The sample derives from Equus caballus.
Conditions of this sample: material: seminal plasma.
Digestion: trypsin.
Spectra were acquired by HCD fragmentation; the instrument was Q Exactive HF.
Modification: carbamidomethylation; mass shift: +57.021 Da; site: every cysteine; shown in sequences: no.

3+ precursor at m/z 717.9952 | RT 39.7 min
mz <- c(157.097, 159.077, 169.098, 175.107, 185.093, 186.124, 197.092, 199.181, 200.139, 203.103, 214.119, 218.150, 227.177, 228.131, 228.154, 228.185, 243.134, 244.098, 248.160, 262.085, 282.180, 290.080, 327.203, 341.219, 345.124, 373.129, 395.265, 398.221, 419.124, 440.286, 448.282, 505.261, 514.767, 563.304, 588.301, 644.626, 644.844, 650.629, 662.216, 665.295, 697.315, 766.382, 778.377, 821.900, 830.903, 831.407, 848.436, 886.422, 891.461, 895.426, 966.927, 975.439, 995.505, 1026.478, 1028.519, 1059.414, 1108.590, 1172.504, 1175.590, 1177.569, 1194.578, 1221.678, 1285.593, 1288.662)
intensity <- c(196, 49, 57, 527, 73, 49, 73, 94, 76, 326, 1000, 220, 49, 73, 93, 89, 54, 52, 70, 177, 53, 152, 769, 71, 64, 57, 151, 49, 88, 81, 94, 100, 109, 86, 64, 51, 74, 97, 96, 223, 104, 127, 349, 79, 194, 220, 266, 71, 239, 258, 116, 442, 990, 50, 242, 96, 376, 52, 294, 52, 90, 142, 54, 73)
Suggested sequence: TTCEENEIFHILCGTEAK (prob. 99%)
Theoretical neutral mass: 2150.9613 Da
Mass error: +1.2 ppm
Intensity explained: 44%
Stretches of unproven order: N6-E7, G14-E16, A17-K18
Labelled peaks: 175.107: a2 | 185.093: b2-H2O | 200.139: y2-H2O | 203.103: b2 | 218.150: y2 | 345.124: b3-H2O | 398.221: IFH internal | 419.124: CEE internal | 505.261: y5 | 514.767: y9++ | 588.301: y10++ | 644.844: y11++ | 650.629: y16+++ | 665.295: y6 | 766.382: y13++ | 778.377: y7 | 821.900: y14-H2O++ | 830.903: y14++ | 831.407: y14++ isotope | 886.422: y15-H2O++ | 891.461: y8 | 895.426: y15++ | 966.927: y16-NH3++ | 975.439: y16++ | 1028.519: y9 | 1175.590: y10 | 1288.662: y11